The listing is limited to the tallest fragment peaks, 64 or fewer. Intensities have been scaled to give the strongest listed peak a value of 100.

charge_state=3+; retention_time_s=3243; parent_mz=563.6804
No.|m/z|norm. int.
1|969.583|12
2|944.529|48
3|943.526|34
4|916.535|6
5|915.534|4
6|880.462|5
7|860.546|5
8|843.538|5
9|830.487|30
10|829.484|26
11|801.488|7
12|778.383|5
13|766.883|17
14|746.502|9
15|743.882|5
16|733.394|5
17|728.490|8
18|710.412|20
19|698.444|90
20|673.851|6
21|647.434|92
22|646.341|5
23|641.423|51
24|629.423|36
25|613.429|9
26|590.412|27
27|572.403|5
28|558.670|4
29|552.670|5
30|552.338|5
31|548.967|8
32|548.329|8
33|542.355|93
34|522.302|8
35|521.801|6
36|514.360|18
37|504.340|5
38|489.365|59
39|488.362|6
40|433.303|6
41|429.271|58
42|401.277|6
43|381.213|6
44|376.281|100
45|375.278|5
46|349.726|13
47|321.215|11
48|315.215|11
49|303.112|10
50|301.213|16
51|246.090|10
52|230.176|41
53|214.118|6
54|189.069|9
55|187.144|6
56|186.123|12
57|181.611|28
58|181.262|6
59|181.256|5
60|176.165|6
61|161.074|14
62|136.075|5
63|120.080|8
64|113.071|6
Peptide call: [+229.1629]-AQIVGMNVGTLK[+229.1629]
Confidence: near certain
Bonds covered: 11 of 11
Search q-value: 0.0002
Protein match: Soluble pyridine nucleotide transhydrogenase (sthA, Q8X727)
Observed mass: 1688.019 Da
Order taken from the database: none
Fragment ions: 161.074 [internal GM-CO], 186.123 [internal NV-CO], 189.069 [internal GM], 214.118 [internal NV], 301.213 [b(1)], 303.112 [internal GMN], 315.215 [y(4)-H2O++], 376.281 [y(1)], 401.277 [a(2)], 429.271 [b(2)], 489.365 [y(2)], 514.360 [a(3)], 542.355 [b(3)], 572.403 [y(3)-H2O], 590.412 [y(3)], 613.429 [a(4)], 629.423 [y(4)-H2O], 641.423 [b(4)], 647.434 [y(4)], 698.444 [b(5)], 728.490 [y(5)-H2O], 746.502 [y(5)], 801.488 [a(6)], 829.484 [b(6)], 860.546 [y(6)], 915.534 [a(7)], 943.526 [b(7)]

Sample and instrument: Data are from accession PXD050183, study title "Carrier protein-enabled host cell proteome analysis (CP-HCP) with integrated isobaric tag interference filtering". This one is from Escherichia coli. Sample conditions: strain: DH5-alpha; material: cell lysate digest; medium: LB broth. The digest was prepared with trypsin. Instrument: Orbitrap Fusion (fragmentation by HCD).